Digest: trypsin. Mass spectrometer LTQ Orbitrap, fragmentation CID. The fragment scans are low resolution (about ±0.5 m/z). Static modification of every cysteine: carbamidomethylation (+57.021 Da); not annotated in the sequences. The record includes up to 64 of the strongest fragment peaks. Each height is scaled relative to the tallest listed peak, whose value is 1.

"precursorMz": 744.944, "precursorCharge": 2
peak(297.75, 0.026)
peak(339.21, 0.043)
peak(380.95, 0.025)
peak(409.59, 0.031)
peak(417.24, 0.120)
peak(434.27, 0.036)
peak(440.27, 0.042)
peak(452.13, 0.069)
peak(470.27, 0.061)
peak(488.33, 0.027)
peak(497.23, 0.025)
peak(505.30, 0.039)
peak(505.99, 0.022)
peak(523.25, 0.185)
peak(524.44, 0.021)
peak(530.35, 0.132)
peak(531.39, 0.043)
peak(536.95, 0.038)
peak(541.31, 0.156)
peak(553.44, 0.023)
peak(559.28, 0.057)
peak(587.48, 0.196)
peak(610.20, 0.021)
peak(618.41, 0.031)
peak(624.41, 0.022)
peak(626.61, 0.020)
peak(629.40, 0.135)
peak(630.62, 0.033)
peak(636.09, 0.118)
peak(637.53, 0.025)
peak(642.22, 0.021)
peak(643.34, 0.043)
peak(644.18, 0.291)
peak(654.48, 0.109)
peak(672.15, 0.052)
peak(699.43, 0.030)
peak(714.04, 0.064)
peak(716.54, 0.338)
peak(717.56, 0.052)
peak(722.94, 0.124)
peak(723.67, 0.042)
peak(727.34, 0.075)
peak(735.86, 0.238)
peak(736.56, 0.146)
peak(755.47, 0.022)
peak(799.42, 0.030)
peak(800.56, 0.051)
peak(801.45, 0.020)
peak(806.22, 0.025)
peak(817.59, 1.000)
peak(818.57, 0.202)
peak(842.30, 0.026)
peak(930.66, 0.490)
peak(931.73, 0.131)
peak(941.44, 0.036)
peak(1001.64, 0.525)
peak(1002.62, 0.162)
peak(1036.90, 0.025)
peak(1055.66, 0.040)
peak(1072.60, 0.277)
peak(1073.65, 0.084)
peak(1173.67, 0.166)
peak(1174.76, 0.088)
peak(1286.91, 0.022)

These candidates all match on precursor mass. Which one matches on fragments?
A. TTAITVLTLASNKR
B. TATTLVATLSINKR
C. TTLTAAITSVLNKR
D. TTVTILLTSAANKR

C fits best. The counts of b and y ions that match are 9 for A, 7 for B, 17 for C and 9 for D.

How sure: 99%
Matched peaks: b4+ or y3+ = 417.24, b5-H2O+ = 470.27, b5+ = 488.33, y4+ = 530.35, b6-H2O+ = 541.31, b6+ = 559.28, y11++ = 587.48, y5+ = 629.40, y12++ = 644.18, b7-H2O+ = 654.48, y6-NH3+ = 699.43, y6+ = 716.54, y6+ isotope = 717.56, precursor-H2O++ = 735.86, b8-H2O+ = 755.47, y7-H2O+ = 799.42, y7-NH3+ = 800.56, y7-NH3+ isotope = 801.45, y7+ = 817.59, y7+ isotope = 818.57, y8+ = 930.66, y8+ isotope = 931.73, b10-H2O+ = 941.44, y9+ = 1001.64, y9+ isotope = 1002.62, b11+ or y10+ = 1072.60, y11+ = 1173.67, y11+ isotope = 1174.76